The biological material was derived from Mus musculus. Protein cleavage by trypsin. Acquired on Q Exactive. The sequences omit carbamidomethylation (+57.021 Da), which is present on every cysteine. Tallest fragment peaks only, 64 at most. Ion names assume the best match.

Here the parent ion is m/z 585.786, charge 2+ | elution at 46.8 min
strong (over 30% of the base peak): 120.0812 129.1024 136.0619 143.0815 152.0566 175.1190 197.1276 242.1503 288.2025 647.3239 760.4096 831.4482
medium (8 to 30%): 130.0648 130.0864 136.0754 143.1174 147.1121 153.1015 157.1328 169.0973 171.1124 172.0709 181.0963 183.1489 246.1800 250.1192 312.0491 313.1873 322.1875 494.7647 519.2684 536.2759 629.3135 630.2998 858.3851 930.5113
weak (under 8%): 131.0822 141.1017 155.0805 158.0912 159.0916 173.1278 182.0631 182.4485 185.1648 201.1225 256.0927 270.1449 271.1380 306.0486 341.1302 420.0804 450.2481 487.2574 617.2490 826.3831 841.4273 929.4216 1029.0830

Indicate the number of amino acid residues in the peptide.
Residues: 10.

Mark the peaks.
immonium F 120.0812; b2 143.0815; internal AV-CO 143.1174; y1-NH3 158.0912; internal AV 171.1124; y1 175.1190; b3 242.1503; b4 313.1873; y2 322.1875; y3 450.2481; y4-H3PO4 519.2684; y4 617.2490; y5-H3PO4 647.3239; y6-H3PO4 760.4096; y7-H3PO4 831.4482; y6 858.3851; y7 929.4216; y8-H3PO4 930.5113

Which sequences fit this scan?
AAVAIQS[Phospho]QFR (99%)

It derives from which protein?
Calmodulin regulator protein PCP4 (Pcp4, P63054), residues 42 to 51 (not unique: other genes encoding it, 1).